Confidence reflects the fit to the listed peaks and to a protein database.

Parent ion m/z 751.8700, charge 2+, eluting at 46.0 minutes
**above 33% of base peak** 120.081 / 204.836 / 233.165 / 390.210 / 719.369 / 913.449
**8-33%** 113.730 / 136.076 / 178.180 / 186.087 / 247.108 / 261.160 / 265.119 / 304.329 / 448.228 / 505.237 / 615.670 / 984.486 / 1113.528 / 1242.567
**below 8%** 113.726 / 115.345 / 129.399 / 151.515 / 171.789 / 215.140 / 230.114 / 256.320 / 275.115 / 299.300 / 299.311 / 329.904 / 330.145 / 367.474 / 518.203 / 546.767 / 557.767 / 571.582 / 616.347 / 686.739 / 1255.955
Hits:
1. FLEEAGHTIDGGTR	90%
PTMs: none | Precursor mass error: +6.2 ppm | Intensity explained: 48% | Bonds covered: 6 of 13 | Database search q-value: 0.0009 | Precursor neutral mass: 1501.725 Da | Order not shown by the fragments: F1-L2, G6-H7, T8-I9, G11-R14
Annotated peaks:
mz,ion
120.081,immonium F
233.165,a2
719.369,y7
913.449,y9
261.160,b2
984.486,y10
1113.528,b10
505.237,y5
448.228,y9-H2O^2+
1242.567,y12
215.140,internal TI

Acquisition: Protease for the digest: trypsin. MS instrument: Q Exactive.